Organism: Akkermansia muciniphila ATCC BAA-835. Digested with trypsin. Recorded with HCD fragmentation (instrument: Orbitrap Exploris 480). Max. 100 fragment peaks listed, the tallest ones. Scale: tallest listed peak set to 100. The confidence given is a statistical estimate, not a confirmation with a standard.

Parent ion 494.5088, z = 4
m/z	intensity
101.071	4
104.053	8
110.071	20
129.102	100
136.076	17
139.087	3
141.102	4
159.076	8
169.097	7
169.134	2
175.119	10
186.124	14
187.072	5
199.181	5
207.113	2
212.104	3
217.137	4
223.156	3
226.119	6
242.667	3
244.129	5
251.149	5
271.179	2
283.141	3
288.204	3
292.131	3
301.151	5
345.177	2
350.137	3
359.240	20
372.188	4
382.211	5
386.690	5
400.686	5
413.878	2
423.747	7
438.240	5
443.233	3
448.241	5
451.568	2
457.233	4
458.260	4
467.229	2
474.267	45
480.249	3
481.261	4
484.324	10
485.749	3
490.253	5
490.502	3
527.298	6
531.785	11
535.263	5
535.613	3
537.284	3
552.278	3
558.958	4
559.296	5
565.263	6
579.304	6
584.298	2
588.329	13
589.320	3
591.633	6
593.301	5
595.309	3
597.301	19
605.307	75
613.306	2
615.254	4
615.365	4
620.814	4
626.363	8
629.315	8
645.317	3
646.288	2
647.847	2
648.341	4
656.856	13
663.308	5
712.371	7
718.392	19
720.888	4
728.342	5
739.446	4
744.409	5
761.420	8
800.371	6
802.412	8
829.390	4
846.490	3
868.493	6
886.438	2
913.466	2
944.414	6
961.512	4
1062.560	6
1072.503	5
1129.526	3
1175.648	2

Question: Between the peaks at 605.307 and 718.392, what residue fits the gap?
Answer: Here the gap is 113.085, a match for leucine or isoleucine (L/I) with its residue mass of 113.084.

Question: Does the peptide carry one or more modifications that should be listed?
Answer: Modifications to report: none.

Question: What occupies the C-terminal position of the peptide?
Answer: Arginine, R.

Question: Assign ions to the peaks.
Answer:
  605.307 y5
  474.267 y4
  110.071 H immonium
  359.240 y3
  597.301 y15+++
  718.392 y6
  136.076 Y immonium
  186.124 b2
  656.856 y11++
  588.329 y10++
  531.785 y9++
  175.119 y1
  104.053 M immonium
  159.076 int DA-CO
  802.412 y13++
  629.315 b11++
  712.371 y12-NH3++
  169.097 b2-NH3
  423.747 y7++
  1062.560 y9
  800.371 b7
  565.263 b10++
  559.296 y14+++ iso1
  244.129 int KD
  187.072 int DA
  663.308 b6
  490.253 p-NH3++++
  400.686 b7++
  251.149 int HL
  438.240 y11+++
  301.151 b3
  558.958 y14+++
  372.188 b4
  961.512 y8
  648.341 y11-NH3++
  481.261 y8++
  101.071 Q immonium
  458.260 int LTDK
  720.888 y12++
  457.233 b8++
  350.137 int DAY
  846.490 y7
  288.204 y2
  223.156 int HL-CO
  1129.526 b10
  480.249 y16++++
  292.131 int YQ
  490.502 p-NH3++++ iso1
  283.141 b3-H2O
  647.847 y11-H2O++
  1175.648 y10
  886.438 y15-H2O++
  271.179 y2-NH3
  345.177 int TDK
  646.288 b6-NH3

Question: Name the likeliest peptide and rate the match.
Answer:
* GKDAYQHLTDKIMDAIR [99%]
Likely co-fragmented peptide: RLGAEVLEMPVIR [z=3] - y4 484.324, y5 615.365, b6 626.363, b7 739.446, y6 744.409, b8 868.493